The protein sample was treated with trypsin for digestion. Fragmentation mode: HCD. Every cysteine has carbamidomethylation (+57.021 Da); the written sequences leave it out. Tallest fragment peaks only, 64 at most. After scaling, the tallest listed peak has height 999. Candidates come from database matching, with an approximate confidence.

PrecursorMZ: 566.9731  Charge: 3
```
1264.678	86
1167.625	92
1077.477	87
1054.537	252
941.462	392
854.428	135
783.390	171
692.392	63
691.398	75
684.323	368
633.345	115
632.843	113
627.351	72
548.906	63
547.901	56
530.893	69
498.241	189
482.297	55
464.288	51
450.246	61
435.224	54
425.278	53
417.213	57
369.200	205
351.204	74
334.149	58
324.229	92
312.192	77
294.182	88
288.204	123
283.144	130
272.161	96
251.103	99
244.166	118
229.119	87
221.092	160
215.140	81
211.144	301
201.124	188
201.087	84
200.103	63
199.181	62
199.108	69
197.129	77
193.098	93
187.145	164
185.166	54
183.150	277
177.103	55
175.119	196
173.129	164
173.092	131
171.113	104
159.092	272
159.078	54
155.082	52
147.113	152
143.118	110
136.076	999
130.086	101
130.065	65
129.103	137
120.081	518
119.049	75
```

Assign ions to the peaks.
175.12 is y1+ +R; 369.20 is y3+ +GH; 498.24 is y4+ +E; 684.32 is y5+ +W; 783.39 is y6+ +V; 854.43 is y7+ +A; 941.46 is y8+ +S; 1054.54 is y9+ +L; 1167.63 is y10+ +L; 1264.68 is y11+ +P; 632.84 is y11++; 221.09 is b2+ +YG; 435.22 is b4+ +IT; 334.15 is y5-NH3++; 417.21 is b4-H2O+; 627.35 is b6-H2O+; 193.10 is a2+; 143.12 is int GI-CO; 159.08 is int SA; 171.11 is int GI; 173.13 is int LS-CO; 183.15 is int PL-CO; 187.15 is int IT-CO; 197.13 is int IT-H2O; 199.11 is int TP; 201.12 is int LS; 211.14 is int PL; 215.14 is int IT; 272.16 is int GIT; 294.18 is int ITP-H2O; 312.19 is int ITP; 324.23 is int PLL; 425.28 is int ITPL; 482.30 is int PLLSA; 136.08 is imm Y; 159.09 is imm W; 633.35 is y11++ M+1

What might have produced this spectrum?
YGITPLLSAVWEGHR
Match confidence: near certain, 99%